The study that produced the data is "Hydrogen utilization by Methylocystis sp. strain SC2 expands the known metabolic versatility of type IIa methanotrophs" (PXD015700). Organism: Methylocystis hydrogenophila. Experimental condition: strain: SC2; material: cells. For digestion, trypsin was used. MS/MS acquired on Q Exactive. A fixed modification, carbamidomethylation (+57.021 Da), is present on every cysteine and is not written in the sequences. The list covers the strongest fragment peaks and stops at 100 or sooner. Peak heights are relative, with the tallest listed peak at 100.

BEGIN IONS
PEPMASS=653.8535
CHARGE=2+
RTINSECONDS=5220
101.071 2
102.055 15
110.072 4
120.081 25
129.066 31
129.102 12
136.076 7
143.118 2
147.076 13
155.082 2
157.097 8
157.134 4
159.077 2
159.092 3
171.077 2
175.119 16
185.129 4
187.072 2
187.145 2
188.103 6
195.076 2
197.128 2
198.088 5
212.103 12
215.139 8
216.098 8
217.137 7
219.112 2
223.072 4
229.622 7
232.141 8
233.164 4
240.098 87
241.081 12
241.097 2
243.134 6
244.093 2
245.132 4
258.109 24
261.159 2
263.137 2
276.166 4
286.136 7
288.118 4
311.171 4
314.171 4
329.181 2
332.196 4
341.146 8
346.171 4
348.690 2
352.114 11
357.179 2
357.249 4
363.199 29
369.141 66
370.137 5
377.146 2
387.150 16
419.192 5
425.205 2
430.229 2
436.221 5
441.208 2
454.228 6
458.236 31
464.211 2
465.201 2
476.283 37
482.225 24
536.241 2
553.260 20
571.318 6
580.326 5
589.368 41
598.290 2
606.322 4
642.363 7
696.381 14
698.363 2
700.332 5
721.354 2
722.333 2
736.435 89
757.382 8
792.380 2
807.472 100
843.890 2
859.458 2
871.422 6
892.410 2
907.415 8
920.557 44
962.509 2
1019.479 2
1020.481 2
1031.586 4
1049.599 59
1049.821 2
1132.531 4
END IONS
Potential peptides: {"EQELAFLLSTR": 0.99}
PTMs: none; Calculated mass: 1305.6929 Da; Precursor mass error: -0.3 ppm; Intensity explained: 69%; Protein: ChbG/HpnK family deacetylase (EHO51_06200, A0A3G8M356); Order not shown by the fragments: E1-Q2
Matched peaks: 101.07 (imm(Q)) | 102.06 (a1) | 120.08 (imm(F)) | 157.13 (internal LA-28) | 175.12 (y1) | 185.13 (internal LA) | 215.14 (internal EL-28) | 219.11 (internal AF) | 233.16 (internal FL-28) | 240.10 (b2-18) | 241.08 (b2-17) | 243.13 (internal EL) | 258.11 (b2) | 261.16 (internal FL) | 276.17 (y2) | 314.17 (internal ELA) | 332.20 (internal LAF) | 346.17 (y3-17) | 363.20 (y3) | 369.14 (b3-18) | 387.15 (b3) | 476.28 (y4) | 482.23 (b4-18) | 553.26 (b5-18) | 580.33 (y10-18^2) | 589.37 (y5) | 700.33 (b6-18) | 736.44 (y6) | 807.47 (y7) | 920.56 (y8) | 1031.59 (y9-18) | 1049.60 (y9)